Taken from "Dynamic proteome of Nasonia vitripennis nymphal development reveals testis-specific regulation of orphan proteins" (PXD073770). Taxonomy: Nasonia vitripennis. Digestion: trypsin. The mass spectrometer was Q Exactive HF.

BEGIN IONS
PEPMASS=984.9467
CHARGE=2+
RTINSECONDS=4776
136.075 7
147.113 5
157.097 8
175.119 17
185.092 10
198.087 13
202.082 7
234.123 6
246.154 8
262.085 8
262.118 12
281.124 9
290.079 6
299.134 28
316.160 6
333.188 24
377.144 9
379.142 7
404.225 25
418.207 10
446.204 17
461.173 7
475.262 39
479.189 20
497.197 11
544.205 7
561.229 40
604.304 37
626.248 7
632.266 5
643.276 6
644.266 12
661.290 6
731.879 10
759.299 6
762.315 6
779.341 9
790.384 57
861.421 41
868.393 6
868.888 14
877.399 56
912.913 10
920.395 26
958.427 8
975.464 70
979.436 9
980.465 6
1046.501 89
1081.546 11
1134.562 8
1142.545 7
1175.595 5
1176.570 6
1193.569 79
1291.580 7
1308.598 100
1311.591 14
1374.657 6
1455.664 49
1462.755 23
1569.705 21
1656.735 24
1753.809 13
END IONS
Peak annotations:
- y1, 175.119
- y2, 246.154
- y3, 333.188
- y4, 404.225
- y5, 475.262
- y6, 604.304
- y7, 790.384
- y8, 861.421
- y9, 975.464
- y10, 1046.501
- y11, 1193.569
- y12, 1308.598
- y13, 1455.664
- y14, 1569.705
- y15, 1656.735
- y16^2, 877.399
- y17^2, 912.913
- b7, 661.290
- y3-NH3, 316.160
- y12-NH3, 1291.580
- y16-H2O^2, 868.393
- y16-NH3^2, 868.888
- b3-H2O, 198.087
- b6-NH3, 497.197
- b7-H2O, 643.276
- b7-NH3, 644.266
- b8-NH3, 759.299
- int. PS-CO, 157.097
- int. PS, 185.092
- int. SN, 202.082
- int. NF-CO, 234.123
- int. NF, 262.118
- int. PSN-H2O, 281.124
- int. PSN, 299.134
- int. NFD, 377.144
- int. PSNF, 446.204
- int. PSNFD, 561.229
Matches:
1) GSAPSNFDFANAWEAASAR - secure
Monoisotopic mass: 1967.8762 Da | Share of listed intensity explained: 79% | Backbone bonds with an ion: 17 of 18 | Protein match: Coatomer subunit gamma (A0A7M7PXV6) | Residues: 760-778 | Species: Nasonia vitripennis | Residues the ladder does not order: G1-S2